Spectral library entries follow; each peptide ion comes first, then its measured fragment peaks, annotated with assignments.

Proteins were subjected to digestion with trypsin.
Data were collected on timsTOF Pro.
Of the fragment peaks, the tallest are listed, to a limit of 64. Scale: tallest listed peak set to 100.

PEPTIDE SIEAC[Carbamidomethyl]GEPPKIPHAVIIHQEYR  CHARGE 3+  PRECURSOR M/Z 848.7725
330.166	2	b3
338.172	1	?
338.181	1	y2
401.201	3	b4
436.290	2	int(PPKI)
547.184	1	?
561.230	2	b5
600.242	1	b6-H2O
618.258	2	b6
629.772	1	?
681.867	2	y11^2
689.809	1	?
729.284	2	b7-H2O
732.340	4	y5
747.294	5	b7
776.052	1	?
794.405	2	?
834.870	3	?
845.421	4	y6
851.486	4	?
958.505	2	y7
964.027	2	y16^2
982.461	1	?
1057.571	2	y8
1128.611	3	y9
1171.511	1	?
1259.554	2	?
1362.723	4	y11
1363.724	6	y11+i
1387.592	2	?
1405.607	4	?
1416.698	2	b13
1422.636	1	?
1487.730	3	b14
1505.674	4	?
1533.667	14	?
1586.805	3	b15
1696.726	9	?
1798.006	33	y15
1984.065	14	y17
2080.096	1	?
2133.422	1	?
2144.096	15	y18
2207.117	1	b20
2215.142	15	y19
2326.183	2	y20-H2O
2344.172	15	y20
2544.292	100	p
2545.865	2	?
Match probability: 0.99

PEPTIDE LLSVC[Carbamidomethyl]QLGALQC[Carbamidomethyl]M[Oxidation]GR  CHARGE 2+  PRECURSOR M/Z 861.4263
227.170	3	?
289.094	18	int(C[Carbamidomethyl]Q)
296.195	12	b3-H2O
314.207	12	b3
334.125	3	?
367.270	6	?
395.265	9	b4-H2O
402.177	5	int(C[Carbamidomethyl]QL)
475.208	10	y4-CH4SO
493.274	3	?
515.262	3	?
539.205	22	y4
541.196	4	?
560.286	5	?
570.266	11	?
573.300	7	b5
588.281	6	?
590.323	3	?
603.261	5	y5-CH4SO
643.317	3	?
650.236	4	y5-NH3
667.260	28	y5
672.361	9	?
683.352	11	b6-H2O
684.332	4	b6-NH3
685.357	3	?
698.323	3	?
701.363	26	b6
704.824	10	y12^2
716.340	14	?
749.841	4	?
780.346	30	y6
781.369	3	?
786.447	5	a7
787.390	3	y7-CH4SO
814.440	15	b7
826.445	4	?
844.404	35	y8-CH4SO
851.386	30	y7
854.424	6	?
871.466	8	b8
891.375	3	y8-NH3
908.402	100	y8
908.431	5	?
924.486	10	b9-H2O
942.507	7	b9
957.488	10	y9-CH4SO
1021.487	43	y9
1037.575	4	b10-H2O
1055.596	4	b10
1086.551	3	?
1149.546	20	y10
1245.574	10	y11-CH4SO
1288.606	18	?
1291.551	18	?
1309.576	47	y11
1309.638	3	?
1411.650	5	?
1495.664	7	?
1495.690	5	y13
1657.852	10	?
1703.855	10	?
1721.840	46	p
2667.091	14	?
Match probability: 0.99

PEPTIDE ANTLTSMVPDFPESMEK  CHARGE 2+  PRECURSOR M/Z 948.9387
269.121	2	b3-H2O
287.133	8	b3
302.116	1	?
372.222	1	a4
382.204	4	b4-H2O
400.217	3	b4
456.243	2	?
473.267	2	a5
483.254	3	b5-H2O
494.226	5	y4
498.241	3	?
501.265	8	b5
506.286	2	?
516.243	3	?
534.266	2	?
535.251	2	?
552.272	9	?
553.258	2	?
570.282	10	b6-H2O
572.269	2	?
587.246	2	?
588.293	6	b6
590.293	3	?
615.311	2	?
616.311	2	?
623.272	3	y5
633.325	2	?
644.340	2	?
656.300	3	?
665.304	2	?
673.290	3	?
674.322	2	?
683.315	5	?
684.296	5	?
686.316	3	?
686.353	3	?
701.320	24	b7-H2O
703.314	2	?
705.320	3	?
719.335	12	b7
720.319	22	y6
729.349	3	?
749.335	1	y13^2
752.364	2	?
773.378	3	?
782.375	12	?
790.403	5	a8
800.381	30	?
818.404	21	b8
867.388	15	y7
933.365	1	?
982.416	4	y8
1079.466	100	y9
1159.525	2	?
1178.535	27	y10
1309.576	6	y11
1396.603	3	y12
1397.610	3	y12+i
1497.648	11	y13
1860.832	4	?
1878.846	9	?
1895.868	13	?
1898.915	6	?
2849.331	4	?
Match probability: 0.99